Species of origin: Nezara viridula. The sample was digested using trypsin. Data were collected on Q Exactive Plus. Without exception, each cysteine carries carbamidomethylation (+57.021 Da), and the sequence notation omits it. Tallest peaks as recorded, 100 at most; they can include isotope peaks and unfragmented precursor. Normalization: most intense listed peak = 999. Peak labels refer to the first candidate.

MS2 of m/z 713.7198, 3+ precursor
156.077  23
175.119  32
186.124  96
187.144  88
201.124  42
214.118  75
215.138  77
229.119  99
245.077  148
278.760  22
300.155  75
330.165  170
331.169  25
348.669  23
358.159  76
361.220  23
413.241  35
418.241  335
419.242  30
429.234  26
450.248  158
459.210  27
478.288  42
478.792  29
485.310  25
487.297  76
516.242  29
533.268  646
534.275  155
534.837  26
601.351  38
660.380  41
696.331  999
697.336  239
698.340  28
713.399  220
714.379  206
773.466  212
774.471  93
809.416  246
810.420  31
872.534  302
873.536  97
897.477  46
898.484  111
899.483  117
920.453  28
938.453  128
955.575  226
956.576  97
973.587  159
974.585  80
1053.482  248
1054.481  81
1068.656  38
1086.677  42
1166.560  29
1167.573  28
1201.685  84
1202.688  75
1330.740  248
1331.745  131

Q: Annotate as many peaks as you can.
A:
175.119	y1
361.220	y3
418.241	y4
533.268	y5
696.331	y6
348.669	y6++
809.416	y7
938.453	y8
1053.482	y9
1166.560	y10
214.118	b2
450.248	b4
660.380	b6
773.466	b7
872.534	b8
973.587	b9
487.297	b9++
1086.677	b10
1201.685	b11
601.351	b11++
1330.740	b12
516.242	y5-NH3
920.453	y8-H2O
955.575	b9-H2O
478.288	b9-H2O++
1068.656	b10-H2O
534.837	b10-H2O++
186.124	a2
187.144	int. TL-CO
201.124	int. VT
215.138	int. TL
229.119	int. LD
245.077	int. DE
330.165	int. TLD
358.159	int. LDE
429.234	int. VTLD
459.210	int. TLDE
331.169	int. TLD 13C
419.242	y4 13C
478.792	b9-H2O++ 13C
534.275	y5 13C
697.336	y6 13C
698.340	y6 13C2
774.471	b7 13C
810.420	y7 13C
873.536	b8 13C
956.576	b9-H2O 13C
974.585	b9 13C
1054.481	y9 13C
1167.573	y10 13C
1202.688	b11 13C
1331.745	b12 13C

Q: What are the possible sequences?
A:
#1 NVVHPLLVTLDELYN(deam)GSVR 0.99

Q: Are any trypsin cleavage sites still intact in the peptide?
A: The peptide contains none.

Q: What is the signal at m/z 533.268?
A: The ion y5 accounts for m/z 533.268: the last 5 residues (NGSVR), charge 1+.